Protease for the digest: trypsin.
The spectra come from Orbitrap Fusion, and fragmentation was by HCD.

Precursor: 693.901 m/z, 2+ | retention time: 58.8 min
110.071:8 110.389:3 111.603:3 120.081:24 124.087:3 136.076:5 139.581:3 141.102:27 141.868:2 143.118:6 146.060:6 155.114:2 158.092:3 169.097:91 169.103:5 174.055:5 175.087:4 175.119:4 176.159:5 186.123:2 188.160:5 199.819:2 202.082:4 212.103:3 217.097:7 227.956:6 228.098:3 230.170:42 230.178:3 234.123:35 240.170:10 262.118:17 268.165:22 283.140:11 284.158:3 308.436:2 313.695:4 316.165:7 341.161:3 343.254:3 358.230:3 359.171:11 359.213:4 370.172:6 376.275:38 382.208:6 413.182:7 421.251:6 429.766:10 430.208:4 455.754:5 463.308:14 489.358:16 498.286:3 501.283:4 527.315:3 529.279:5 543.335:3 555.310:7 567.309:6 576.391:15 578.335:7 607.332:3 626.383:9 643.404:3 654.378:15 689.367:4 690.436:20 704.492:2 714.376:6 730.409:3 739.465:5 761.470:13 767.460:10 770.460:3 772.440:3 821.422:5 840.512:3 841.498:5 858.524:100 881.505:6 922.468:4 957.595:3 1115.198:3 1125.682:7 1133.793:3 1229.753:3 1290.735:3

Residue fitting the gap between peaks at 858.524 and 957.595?
That is a gap of 99.071, so it matches valine (V) (residue mass 99.068).

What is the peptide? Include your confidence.
NFPAVPANSLK[TMT6plex] - firm, 99%

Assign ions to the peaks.
120.081 is Imm-F, 141.102 is internal PA-CO, 169.097 is internal PA, 202.082 is internal NS, 230.170 is cleaved tag, 234.123 is a2, 262.118 is b2, 268.165 is internal PAV, 283.140 is internal PAN, 316.165 is internal FPA, 341.161 is b3-H2O, 359.171 is b3, 370.172 is internal PANS, 376.275 is y1, 382.208 is internal VPAN, 413.182 is b4-NH3, 421.251 is y6-NH3++, 429.766 is y6++, 430.208 is b4, 489.358 is y2, 501.283 is a5, 529.279 is b5, 576.391 is y3, 690.436 is y4, 761.470 is y5, 840.512 is y6-H2O, 841.498 is y6-NH3, 858.524 is y6, 957.595 is y7, 1125.682 is y9

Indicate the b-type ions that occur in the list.
b2, b3, b4 and b5.

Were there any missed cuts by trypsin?
None.

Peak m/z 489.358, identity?
The ion y2 accounts for m/z 489.358: the last 2 residues (LK), charge 1+.

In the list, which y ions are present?
y1, y2, y3, y4, y5, y6, y7 and y9.